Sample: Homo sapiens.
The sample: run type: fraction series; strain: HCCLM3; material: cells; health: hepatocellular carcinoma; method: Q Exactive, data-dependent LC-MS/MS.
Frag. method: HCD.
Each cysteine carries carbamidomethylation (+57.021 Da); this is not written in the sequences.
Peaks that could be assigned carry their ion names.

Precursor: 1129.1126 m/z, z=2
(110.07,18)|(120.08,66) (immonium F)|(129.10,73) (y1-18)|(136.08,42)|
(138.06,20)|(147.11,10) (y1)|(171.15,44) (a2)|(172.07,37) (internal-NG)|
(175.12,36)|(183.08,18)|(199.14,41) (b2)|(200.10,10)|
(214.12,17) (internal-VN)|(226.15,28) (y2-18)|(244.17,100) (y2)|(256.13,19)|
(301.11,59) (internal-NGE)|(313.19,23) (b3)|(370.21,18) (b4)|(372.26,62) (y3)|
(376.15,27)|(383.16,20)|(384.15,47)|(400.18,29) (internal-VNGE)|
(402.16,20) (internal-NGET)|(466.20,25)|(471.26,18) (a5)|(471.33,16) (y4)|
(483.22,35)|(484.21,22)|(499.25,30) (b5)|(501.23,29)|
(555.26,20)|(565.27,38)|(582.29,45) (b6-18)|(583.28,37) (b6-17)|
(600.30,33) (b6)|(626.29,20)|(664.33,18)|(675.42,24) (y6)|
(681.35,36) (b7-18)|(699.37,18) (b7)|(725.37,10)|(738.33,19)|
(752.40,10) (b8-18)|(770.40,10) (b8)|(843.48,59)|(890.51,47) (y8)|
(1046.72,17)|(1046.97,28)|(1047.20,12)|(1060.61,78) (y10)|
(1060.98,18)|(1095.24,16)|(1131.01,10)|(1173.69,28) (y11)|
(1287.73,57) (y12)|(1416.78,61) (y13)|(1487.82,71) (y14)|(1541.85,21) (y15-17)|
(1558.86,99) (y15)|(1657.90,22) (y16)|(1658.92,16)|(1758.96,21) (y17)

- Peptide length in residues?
  The peptide is 22 residues long.

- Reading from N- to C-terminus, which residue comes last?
  That is lysine (K).

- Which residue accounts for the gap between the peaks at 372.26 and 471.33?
  A gap of 99.07 fits valine (V), residue mass 99.07.

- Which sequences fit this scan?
  VVNGETVAAENLGITNGFVKPK
Estimated probability: 0.99
Other contenders: none close

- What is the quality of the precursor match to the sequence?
  The error is -0.3 ppm relative to the theoretical m/z of 1129.1130.

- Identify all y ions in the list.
  y1, y2, y3, y4, y6, y8, y10, y11, y12, y13, y14, y15, y16 and y17.